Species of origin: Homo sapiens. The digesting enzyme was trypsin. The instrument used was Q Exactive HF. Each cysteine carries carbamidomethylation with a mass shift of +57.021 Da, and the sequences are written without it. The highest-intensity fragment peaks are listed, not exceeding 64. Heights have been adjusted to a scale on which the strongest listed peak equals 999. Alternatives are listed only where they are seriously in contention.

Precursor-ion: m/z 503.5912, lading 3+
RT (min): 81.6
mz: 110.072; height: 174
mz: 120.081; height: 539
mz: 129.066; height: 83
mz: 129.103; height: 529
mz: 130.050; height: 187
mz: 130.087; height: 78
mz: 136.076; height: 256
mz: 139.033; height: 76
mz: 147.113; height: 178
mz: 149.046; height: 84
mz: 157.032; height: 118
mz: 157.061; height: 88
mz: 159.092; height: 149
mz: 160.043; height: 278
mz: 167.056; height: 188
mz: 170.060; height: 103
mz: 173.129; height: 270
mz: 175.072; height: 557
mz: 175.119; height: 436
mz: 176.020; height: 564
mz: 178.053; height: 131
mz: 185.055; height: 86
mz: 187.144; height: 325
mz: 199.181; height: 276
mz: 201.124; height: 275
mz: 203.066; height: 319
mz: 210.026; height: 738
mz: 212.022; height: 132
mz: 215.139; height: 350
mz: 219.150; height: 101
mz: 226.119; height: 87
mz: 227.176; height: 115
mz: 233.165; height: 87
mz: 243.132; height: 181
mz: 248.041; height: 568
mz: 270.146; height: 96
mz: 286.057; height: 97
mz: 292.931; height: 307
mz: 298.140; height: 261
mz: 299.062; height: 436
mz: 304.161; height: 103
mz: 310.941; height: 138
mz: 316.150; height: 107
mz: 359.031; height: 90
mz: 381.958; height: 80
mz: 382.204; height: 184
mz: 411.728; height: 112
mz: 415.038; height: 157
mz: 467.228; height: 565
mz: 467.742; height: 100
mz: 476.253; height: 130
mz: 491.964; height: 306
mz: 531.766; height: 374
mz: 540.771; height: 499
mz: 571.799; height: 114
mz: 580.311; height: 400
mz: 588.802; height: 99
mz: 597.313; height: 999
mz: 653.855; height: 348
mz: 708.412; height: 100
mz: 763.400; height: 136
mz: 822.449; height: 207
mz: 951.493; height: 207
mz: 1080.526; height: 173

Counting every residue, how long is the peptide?
The peptide has 12 residues.

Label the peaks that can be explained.
y1 175.119, y2 304.161, y3 467.228, y4 580.311, y5 708.412, y6 822.449, y6²⁺ 411.728, y7 951.493, y7²⁺ 476.253, y8 1080.526, y8²⁺ 540.771, y9²⁺ 597.313, y10²⁺ 653.855, b2 203.066, b3 316.150, y8-H2O²⁺ 531.766, y9-NH3²⁺ 588.802, b2-H2O 185.055, b3-H2O 298.140, a2 175.072, internal-SL-CO 173.129, internal-LL-CO 199.181, internal-SL 201.124, internal-LE-CO 215.139, internal-LL 227.176, internal-LE 243.132, immonium Y 136.076

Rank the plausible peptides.
DSLLEENKIYER, probability 99%